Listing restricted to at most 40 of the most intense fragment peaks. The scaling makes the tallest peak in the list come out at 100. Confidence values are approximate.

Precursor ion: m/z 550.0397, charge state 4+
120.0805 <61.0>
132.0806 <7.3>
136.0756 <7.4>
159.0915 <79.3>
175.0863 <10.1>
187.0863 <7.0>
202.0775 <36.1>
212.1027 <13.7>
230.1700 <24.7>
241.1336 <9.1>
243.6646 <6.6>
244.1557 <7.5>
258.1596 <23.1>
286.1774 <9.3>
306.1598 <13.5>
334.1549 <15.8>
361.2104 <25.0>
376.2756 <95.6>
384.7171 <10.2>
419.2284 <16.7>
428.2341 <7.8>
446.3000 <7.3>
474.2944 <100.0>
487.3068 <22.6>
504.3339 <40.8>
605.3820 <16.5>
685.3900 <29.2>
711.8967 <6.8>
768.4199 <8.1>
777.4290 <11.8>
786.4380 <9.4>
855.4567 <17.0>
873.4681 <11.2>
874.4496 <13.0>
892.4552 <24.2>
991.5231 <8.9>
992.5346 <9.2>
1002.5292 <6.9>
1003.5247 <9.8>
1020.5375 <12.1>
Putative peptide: [TMT6plex]-MLPNTSFWVDGDTQK[TMT6plex] (99%)
PTMs: a TMT 6/10/11-plex tag on the N-terminus and a TMT 6/10/11-plex tag on K15
Formula: C93[13C]8H155N21[15N]2O29S
Bond coverage: 12 of 14
Source protein: Phenylacetic acid degradation bifunctional protein PaaZ (paaZ, A0A411DSJ9)
Observed mass: 2196.130 Da
Stretches of unproven order: P3-N4, G11-D12
Annotated peaks: 376.2756 -> y1, 504.3339 -> y2, 605.3820 -> y3, 777.4290 -> y5, 892.4552 -> y6, 991.5231 -> y7, 361.2104 -> b1, 474.2944 -> b2, 685.3900 -> b4, 786.4380 -> b5, 873.4681 -> b6, 1020.5375 -> b7, 487.3068 -> y2-NH3, 244.1557 -> y2-NH3^2, 874.4496 -> y6-H2O, 768.4199 -> b5-H2O, 855.4567 -> b6-H2O, 1002.5292 -> b7-H2O, 446.3000 -> a2, 212.1027 -> internal PN, 306.1598 -> internal FW-CO, 334.1549 -> internal FW, 120.0805 -> immonium F, 159.0915 -> immonium W, 230.1700 -> cleaved tag, 992.5346 -> y7+i

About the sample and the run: Organism(s): Chryseobacterium sp. P567. Experimental condition: strain: WX1; material: cells; time: 24 h; medium: doxycycline degradation medium. The digestion used trypsin. Peptides were fragmented with HCD and the spectra were recorded on Orbitrap Exploris 480.